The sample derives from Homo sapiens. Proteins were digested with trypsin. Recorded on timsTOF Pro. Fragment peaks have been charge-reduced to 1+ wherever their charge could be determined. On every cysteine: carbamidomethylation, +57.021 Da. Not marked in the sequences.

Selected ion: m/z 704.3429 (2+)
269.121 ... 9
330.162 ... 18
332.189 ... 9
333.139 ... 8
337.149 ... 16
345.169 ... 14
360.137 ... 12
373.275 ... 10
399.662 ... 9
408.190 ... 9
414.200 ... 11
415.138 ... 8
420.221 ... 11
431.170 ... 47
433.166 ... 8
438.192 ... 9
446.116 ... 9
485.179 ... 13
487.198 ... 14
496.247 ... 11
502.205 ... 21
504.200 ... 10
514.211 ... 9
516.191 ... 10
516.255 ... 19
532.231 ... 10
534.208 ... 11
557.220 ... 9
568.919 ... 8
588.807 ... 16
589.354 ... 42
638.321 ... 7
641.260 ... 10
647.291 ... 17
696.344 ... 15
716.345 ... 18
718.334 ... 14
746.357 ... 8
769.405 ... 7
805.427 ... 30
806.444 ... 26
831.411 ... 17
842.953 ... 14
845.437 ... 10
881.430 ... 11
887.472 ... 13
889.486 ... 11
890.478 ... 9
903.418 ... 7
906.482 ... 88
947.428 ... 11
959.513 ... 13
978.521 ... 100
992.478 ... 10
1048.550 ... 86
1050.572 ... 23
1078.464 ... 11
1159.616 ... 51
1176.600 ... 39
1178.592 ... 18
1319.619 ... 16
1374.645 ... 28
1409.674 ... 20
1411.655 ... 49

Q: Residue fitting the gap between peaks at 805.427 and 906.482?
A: Gap: 101.055 | Match: threonine (T) | Residue mass: 101.048

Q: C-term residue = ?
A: K, lysine.

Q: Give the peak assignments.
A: y_3 = 373.275, y_5 = 589.354, y_7 = 805.427, y_8 = 906.482, y_10 = 1048.550, y_11 = 1176.600, y_11++ = 588.807, b_3 = 360.137, b_4 = 431.170, b_5 = 502.205, y_9-H2O = 959.513, y_12-NH3 = 1319.619, b_5-NH3 = 485.179

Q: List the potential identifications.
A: ACQAATTDSELLK
Match probability: 99%
Next best: none in contention

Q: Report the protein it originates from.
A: Talin-2 (TLN2, Q9Y4G6), residues 756 to 768.

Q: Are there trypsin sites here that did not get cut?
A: None.

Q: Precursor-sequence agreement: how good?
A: Theoretical m/z 704.3428; mass error +0.1 ppm.

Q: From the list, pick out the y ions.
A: y3, y5, y7, y8, y10 and y11.